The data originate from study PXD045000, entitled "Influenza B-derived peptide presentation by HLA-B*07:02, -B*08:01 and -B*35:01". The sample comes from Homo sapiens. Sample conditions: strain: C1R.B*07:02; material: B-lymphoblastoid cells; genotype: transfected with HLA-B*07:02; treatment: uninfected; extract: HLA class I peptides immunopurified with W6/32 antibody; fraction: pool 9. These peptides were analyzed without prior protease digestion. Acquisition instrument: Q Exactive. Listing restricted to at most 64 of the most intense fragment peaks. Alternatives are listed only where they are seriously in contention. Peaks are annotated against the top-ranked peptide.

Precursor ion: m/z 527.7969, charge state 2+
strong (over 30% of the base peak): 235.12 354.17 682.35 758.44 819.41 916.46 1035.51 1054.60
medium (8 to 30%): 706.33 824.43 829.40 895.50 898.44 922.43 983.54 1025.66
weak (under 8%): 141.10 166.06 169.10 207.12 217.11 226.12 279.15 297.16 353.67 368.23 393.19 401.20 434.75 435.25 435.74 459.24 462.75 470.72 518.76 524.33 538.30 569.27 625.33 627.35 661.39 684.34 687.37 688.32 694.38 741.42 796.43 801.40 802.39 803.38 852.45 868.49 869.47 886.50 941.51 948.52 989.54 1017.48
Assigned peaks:
ion	m/z
y6	758.44
y8	983.54
b7	824.43
y7	886.50
y7-NH3²⁺	435.25
y7-NH3	869.47
a7	796.43
y4	524.33
b2	169.10
a2	141.10
y5	661.39
b3	297.16
b3-H2O	279.15
y6-NH3	741.42
b6	687.37
y3	368.23
Best match: APQPHRHVL
Chance of being right: 90%
Alternatives: none
Mods: none
Calculated mass: 1053.5832 Da
Error: -3.7 ppm
Intensity explained: 15%
Neutral mass: 1053.579 Da